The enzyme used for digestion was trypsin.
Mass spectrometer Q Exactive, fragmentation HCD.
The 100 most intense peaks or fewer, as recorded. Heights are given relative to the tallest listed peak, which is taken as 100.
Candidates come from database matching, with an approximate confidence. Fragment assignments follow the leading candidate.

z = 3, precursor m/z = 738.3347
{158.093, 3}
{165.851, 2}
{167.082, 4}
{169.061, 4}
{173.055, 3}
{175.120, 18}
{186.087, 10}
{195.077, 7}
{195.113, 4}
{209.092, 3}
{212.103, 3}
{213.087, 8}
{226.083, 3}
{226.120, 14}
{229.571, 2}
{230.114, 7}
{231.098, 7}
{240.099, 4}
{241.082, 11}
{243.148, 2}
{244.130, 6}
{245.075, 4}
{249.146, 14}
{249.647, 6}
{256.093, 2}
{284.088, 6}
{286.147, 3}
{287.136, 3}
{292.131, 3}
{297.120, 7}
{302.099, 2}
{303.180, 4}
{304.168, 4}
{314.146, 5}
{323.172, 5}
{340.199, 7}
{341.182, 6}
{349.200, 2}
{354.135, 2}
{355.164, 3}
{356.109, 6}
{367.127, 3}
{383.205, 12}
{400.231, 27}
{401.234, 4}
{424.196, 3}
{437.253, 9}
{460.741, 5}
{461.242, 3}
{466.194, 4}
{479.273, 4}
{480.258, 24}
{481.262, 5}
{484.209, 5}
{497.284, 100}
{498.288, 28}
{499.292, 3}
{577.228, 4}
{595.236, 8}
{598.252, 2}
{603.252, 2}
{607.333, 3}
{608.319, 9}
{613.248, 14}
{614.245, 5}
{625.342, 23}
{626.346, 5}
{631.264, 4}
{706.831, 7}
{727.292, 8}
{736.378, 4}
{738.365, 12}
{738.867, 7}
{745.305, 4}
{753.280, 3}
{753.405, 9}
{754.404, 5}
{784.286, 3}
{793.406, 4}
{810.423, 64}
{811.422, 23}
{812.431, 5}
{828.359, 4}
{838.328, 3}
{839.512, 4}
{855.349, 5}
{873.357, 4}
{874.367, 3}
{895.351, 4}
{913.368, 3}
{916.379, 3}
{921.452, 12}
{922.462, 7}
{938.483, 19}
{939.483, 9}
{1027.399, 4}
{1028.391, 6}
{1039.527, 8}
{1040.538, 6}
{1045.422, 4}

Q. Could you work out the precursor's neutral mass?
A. In daltons, 2211.982, from (m/z − 1.00728) × 3.

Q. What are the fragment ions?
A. y1-NH3 at 158.09 | int(GD) at 173.06 | y1 at 175.12 | int(QG) at 186.09 | int(PP) at 195.11 | int(TQ-H2O) at 212.10 | int(QP) at 226.12 | int(TQ) at 230.11 | a2 at 231.10 | b2-H2O at 241.08 | int(DK) at 244.13 | y4(2+) at 249.15 | y4(2+) iso1 at 249.65 | int(GDE-H2O) at 284.09 | y2-NH3 at 286.15 | int(TQG) at 287.14 | int(GDE) at 302.10 | y2 at 303.18 | int(QGQ) at 314.15 | int(QPP) at 323.17 | b3-H2O at 356.11 | y3-NH3 at 383.21 | y3 at 400.23 | y3 iso1 at 401.23 | y4-H2O at 479.27 | y4-NH3 at 480.26 | y4-NH3 iso1 at 481.26 | b4-H2O at 484.21 | y4 at 497.28 | y4 iso1 at 498.29 | y4 iso2 at 499.29 | y5-NH3 at 608.32 | b5-H2O at 613.25 | y5 at 625.34 | y5 iso1 at 626.35 | b5 at 631.26 | b6-H2O at 727.29 | y6-NH3 at 736.38 | b6 at 745.31 | y6 at 753.41 | y6 iso1 at 754.40 | y7-NH3 at 793.41 | y7 at 810.42 | y7 iso1 at 811.42 | y7 iso2 at 812.43 | b7-H2O at 855.35 | b7 at 873.36 | b7 iso1 at 874.37 | b8-NH3 at 913.37 | y8-NH3 at 921.45 | y8-NH3 iso1 at 922.46 | y8 at 938.48 | y8 iso1 at 939.48 | b9-H2O at 1027.40 | b9-NH3 at 1028.39 | y9 at 1039.53 | y9 iso1 at 1040.54 | b9 at 1045.42

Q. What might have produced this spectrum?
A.
#1 EEDKENQGDETQGQQPPQR: confident, 99%

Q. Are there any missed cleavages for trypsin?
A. Missed sites: 1, after K4.

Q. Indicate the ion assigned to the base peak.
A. The peak at m/z 497.284 is y4: the last 4 residues (PPQR), charge 1+.